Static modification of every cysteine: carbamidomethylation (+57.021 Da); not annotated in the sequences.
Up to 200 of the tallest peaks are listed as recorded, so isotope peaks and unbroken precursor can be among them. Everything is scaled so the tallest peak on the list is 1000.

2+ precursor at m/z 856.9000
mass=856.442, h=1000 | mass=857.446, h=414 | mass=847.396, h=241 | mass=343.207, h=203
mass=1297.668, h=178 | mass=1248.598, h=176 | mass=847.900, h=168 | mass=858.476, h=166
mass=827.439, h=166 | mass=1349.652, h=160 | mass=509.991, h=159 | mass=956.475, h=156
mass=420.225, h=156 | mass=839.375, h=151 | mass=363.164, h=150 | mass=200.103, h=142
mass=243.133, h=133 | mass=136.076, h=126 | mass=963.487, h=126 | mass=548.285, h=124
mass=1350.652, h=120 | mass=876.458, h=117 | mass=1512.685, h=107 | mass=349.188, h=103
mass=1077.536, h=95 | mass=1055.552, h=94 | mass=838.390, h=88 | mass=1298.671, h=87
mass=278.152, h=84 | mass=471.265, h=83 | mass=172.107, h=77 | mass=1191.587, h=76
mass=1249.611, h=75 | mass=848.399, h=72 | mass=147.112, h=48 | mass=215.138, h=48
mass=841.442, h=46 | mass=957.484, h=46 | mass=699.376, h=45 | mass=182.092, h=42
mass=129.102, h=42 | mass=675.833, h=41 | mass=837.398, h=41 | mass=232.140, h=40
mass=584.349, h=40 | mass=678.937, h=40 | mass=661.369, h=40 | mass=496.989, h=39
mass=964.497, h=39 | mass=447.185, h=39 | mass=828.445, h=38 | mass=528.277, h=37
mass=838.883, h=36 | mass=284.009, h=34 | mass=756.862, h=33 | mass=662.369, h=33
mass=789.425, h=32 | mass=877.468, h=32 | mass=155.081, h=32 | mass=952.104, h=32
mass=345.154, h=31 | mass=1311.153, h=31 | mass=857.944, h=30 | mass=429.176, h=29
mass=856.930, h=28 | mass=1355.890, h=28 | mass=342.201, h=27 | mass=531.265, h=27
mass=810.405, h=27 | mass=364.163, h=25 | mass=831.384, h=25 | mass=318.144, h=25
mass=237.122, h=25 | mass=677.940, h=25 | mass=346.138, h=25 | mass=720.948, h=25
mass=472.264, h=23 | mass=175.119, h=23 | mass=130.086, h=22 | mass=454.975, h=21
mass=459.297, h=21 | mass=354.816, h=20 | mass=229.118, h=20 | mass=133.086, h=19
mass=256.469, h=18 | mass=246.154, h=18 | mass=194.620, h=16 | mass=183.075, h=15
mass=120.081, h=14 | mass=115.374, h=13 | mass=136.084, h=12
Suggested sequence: QAYTGNNSSQIQAAMK picked at isotope +1 - 90%
Modified residues: none
Chemical formula: C70H114N22O26S
Matched intensity: 41%
Cleavages seen: 14 of 15
Protein: Mitochondrial import receptor subunit TOM70 (TOMM70, O94826)
Measured neutral mass: 1711.785 Da (M+1 peak)
Ions assigned:
147.112: y1
278.152: y2
349.188: y3
420.225: y4
548.285: y5
661.369: y6
789.425: y7
876.458: y8
963.487: y9
1077.536: y10
1191.587: y11
1248.598: y12
1349.652: y13
1512.685: y14
756.862: y14^2+
200.103: b2
363.164: b3
129.102: y1-H2O
130.086: y1-NH3
531.265: y5-NH3
182.092: b2-H2O
183.075: b2-NH3
345.154: b3-H2O
346.138: b3-NH3
447.185: b4-NH3
172.107: a2
847.396: prec-H2O^2+
136.076: Imm-Y
662.369: y6 isotope
847.900: prec-H2O^2+ isotope
848.399: prec-H2O^2+ 2nd isotope
877.468: y8 isotope
964.497: y9 isotope
1249.611: y12 isotope
1350.652: y13 isotope

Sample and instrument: This sample is of Homo sapiens origin. Proteins were proteolysed with trypsin. Peptides were fragmented with HCD.